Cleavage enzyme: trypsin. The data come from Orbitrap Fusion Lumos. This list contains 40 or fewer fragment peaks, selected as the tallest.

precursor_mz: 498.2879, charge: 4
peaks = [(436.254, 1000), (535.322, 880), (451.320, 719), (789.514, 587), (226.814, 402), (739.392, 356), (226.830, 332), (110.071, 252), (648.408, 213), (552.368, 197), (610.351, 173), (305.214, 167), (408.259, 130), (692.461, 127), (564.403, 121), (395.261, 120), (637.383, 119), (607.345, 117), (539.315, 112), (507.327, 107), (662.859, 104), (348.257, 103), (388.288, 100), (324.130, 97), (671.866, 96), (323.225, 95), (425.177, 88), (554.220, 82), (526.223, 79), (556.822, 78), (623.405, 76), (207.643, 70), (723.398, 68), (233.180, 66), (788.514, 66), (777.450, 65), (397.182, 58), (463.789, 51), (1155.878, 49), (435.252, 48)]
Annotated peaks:
  451.320 y1 +K[+304.2071]
  564.403 y2 +L
  692.461 y4 +GA
  789.514 y5 +P
  395.261 y5++
  463.789 y6++ +H
  556.822 y8++ +GE
  607.345 y9++ +T
  671.866 y10++ +E
  436.254 b1 +[+304.2071]-M
  535.322 b2 +V
  648.408 b3 +L
  777.450 b4 +E
  662.859 y10-H2O++
  408.259 a1
  507.327 a2
  324.130 internal GEH
  425.177 internal TGEH
  110.071 imm(H)
  305.214 whole tag
Candidate peptides:
1. [+304.2071]-MVLETGEHPGALK[+304.2071], probability 0.99
Formula: C76[13C]14H150N18[15N]4O25S
Monoisotopic mass: 1989.1214 Da
Error: +0.5 ppm
Explained intensity: 66%
Bonds covered: 10 of 12
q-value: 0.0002
Residues whose order the peaks leave open: G6-E7, G10-A11